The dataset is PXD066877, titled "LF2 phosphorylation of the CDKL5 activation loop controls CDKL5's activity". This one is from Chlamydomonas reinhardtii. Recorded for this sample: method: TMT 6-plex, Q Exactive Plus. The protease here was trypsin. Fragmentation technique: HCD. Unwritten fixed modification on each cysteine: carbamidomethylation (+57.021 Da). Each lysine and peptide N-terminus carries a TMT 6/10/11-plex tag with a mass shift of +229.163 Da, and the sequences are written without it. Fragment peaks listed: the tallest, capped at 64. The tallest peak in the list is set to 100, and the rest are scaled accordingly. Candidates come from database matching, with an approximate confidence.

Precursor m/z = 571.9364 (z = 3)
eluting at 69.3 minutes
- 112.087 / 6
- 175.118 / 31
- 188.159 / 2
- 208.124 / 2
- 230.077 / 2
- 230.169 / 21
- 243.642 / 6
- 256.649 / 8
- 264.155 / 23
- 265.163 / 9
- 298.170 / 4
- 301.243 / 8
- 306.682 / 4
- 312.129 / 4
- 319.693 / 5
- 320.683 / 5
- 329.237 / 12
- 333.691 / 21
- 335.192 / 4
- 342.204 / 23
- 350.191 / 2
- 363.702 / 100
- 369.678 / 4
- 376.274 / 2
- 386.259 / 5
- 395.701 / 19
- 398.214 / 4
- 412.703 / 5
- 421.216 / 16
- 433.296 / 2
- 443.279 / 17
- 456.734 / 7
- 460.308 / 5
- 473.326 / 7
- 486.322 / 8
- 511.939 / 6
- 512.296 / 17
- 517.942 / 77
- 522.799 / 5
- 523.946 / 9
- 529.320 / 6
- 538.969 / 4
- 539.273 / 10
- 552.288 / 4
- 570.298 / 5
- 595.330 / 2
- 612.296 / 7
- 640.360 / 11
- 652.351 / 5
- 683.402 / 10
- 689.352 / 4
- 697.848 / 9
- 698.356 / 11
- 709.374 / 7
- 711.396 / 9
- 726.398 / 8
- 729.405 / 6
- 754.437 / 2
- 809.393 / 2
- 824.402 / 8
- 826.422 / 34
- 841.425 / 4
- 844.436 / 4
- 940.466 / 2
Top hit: VGGQS[Phospho]ADGGM[Oxidation]PTRR
Confidence: 99%
Mods: phosphorylation on S5 and oxidation on M10
Elemental formula: C62[13C]4H114N22[15N]O26PS
Monoisotopic mass: 1712.7868 Da
Mass error: +0.3 ppm
Intensity explained: 49%
Backbone bonds with an ion: 6 of 13
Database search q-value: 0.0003
Source protein: Uncharacterized protein (CHLRE_04g216000v5, A0A2K3DTQ6)
Position in protein: 422-435
Organism: Chlamydomonas reinhardtii
Measured neutral mass: 1712.787 Da
Peak labels: 175.118 [y1] | 529.320 [y4] | 265.163 [y4²⁺] | 395.701 [y7²⁺] | 329.237 [b1] | 386.259 [b2] | 443.279 [b3] | 208.124 [y3-NH3²⁺] | 512.296 [y4-NH3] | 256.649 [y4-NH3²⁺] | 726.398 [y7-CH4SO] | 363.702 [y7-CH4SO²⁺] | 841.425 [y8-CH4SO] | 640.360 [b5-H3PO4] | 711.396 [b6-H3PO4] | 826.422 [b7-H3PO4] | 940.466 [b9-H3PO4] | 301.243 [a1] | 539.273 [p-H3PO4³⁺] | 230.077 [DGG internal] | 112.087 [immonium R-NH3] | 230.169 [intact tag]